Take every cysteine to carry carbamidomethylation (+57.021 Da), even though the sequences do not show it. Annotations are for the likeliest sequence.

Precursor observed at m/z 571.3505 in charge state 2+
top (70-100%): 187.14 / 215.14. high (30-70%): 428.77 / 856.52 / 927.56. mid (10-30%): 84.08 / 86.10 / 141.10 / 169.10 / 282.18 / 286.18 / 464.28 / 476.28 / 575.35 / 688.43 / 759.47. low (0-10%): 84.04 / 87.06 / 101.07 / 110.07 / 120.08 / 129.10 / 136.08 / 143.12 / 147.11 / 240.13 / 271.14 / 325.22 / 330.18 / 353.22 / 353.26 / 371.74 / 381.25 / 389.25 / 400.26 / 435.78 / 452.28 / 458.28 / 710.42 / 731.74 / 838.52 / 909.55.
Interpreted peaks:
* 147.11 = y1+ +K
* 389.25 = y2+ +K(+114.04)
* 476.28 = y3+ +S
* 575.35 = y4+ +V
* 688.43 = y5+ +L
* 759.47 = y6+ +A
* 856.52 = y7+ +P
* 428.77 = y7++
* 927.56 = y8+ +A
* 464.28 = y8++
* 215.14 = b2+ +TI
* 286.18 = b3+ +A
* 129.10 = y1-H2O+
* 838.52 = y7-H2O+
* 909.55 = y8-H2O+
* 187.14 = a2+
* 141.10 = AP-CO internal
* 169.10 = AP internal
* 240.13 = APA internal
* 282.18 = IAP internal
* 330.18 = SK(+114.04) internal
* 353.22 = IAPA internal
* 381.25 = PALV internal
* 710.42 = PALVSK(+114.04) internal
* 84.08 = imm. K-NH3
* 86.10 = imm. L/I
Likeliest peptide: TIAPALVSK(+114.04)K
Estimated confidence: 99%
Calculated mass: 1140.6867 Da; Mass error: -0.2 ppm; Intensity explained: 94%; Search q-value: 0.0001; Order taken from the database: T1-I2

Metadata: The biological material was derived from Mus musculus. Sample conditions: material: macrophages; treatment: vehicle (PBS); extract: K-ε-GG ubiquitin remnant peptide enrichment. Peptides were produced with trypsin as the protease. Instrument used: Q Exactive. Fragmentation used: HCD.